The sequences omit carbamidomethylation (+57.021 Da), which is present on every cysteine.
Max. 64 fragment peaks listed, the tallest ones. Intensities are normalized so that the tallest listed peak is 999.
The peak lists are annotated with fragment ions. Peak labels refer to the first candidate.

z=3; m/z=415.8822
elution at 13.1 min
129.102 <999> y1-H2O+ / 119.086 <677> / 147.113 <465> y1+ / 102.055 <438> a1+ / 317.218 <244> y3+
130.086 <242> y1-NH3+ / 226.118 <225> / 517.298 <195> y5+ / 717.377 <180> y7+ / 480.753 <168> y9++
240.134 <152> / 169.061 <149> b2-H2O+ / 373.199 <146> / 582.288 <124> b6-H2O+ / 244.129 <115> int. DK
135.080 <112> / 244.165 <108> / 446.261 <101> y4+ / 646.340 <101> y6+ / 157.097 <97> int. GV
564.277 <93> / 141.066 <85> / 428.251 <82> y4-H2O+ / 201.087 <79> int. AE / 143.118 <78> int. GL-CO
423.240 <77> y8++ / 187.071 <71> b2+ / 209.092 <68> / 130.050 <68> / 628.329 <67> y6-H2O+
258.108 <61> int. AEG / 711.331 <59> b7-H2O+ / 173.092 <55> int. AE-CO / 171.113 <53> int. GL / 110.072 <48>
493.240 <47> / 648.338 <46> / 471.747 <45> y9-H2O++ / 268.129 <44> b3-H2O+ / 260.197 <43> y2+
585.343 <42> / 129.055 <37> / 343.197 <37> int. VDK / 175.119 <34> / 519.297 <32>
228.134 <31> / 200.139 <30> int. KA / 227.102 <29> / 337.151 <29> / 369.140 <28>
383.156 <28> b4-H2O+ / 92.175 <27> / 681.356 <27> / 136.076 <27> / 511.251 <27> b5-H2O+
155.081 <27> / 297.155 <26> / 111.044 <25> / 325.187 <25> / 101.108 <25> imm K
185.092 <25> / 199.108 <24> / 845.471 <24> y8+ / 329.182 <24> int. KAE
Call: EGVDKAEAEGLK (99%)
Modified residues: none
Mass error: -0.1 ppm
Cleavages seen: 10 of 11
Protein: Large ribosomal subunit protein bL12 (rplL, B6ENR4)
Protein positions: 97-108
Organism: Aliivibrio salmonicida
Residues whose order the peaks leave open: E1-G2

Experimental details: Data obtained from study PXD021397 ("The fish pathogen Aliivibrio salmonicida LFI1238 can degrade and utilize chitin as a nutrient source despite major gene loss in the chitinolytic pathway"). The sample was prepared from Aliivibrio salmonicida LFI1238. Conditions of this sample: strain: LFI1238; medium: minimal medium with 1% beta-chitin as sole carbon source; time: mid-exponential phase. The proteins had been digested by trypsin. Fragmentation: HCD; instrument: Q Exactive.